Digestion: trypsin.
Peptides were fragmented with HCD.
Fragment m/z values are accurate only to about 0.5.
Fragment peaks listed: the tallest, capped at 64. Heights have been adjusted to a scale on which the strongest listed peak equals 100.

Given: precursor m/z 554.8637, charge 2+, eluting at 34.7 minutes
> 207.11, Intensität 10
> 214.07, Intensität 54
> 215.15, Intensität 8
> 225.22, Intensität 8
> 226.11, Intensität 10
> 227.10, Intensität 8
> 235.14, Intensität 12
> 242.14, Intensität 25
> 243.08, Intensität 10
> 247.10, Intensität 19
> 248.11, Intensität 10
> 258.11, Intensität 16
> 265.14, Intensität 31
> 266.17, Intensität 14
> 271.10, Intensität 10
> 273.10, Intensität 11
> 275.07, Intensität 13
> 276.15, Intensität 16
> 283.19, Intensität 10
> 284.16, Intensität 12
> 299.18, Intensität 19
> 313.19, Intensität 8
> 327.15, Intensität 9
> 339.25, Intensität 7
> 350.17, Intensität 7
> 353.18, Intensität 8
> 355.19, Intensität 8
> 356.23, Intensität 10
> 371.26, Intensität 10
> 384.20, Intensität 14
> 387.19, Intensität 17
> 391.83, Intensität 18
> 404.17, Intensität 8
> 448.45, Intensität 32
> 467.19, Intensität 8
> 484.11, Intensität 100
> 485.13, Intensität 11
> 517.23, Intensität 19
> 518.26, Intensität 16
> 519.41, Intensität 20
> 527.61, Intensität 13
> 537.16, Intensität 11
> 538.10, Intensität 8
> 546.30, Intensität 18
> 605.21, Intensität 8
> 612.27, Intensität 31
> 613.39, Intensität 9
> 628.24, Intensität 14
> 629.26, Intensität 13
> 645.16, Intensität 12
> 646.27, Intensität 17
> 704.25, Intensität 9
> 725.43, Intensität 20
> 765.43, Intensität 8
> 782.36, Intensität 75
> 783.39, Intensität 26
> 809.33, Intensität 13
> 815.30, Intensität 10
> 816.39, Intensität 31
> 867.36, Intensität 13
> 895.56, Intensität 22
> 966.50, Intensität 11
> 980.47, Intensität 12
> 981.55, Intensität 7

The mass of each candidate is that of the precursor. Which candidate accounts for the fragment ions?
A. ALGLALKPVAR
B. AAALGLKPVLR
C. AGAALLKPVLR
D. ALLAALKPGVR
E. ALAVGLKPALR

Selected: B, AAALGLKPVLR.

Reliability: firm
Annotated peaks: {"b3+": 214.07, "y2-NH3+": 271.10, "a4+": 299.18, "b4+": 327.15, "b5+": 384.20, "y3+": 387.19, "y7++": 391.83, "y8++": 448.45, "y4-NH3+": 467.19, "y4+": 484.11, "y4+ M+1": 485.13, "y10++": 519.41, "y5+": 612.27, "y5+ M+1": 613.39, "y6+": 725.43, "y7-NH3+": 765.43, "y7+": 782.36, "y7+ M+1": 783.39, "y8+": 895.56, "y9+": 966.50}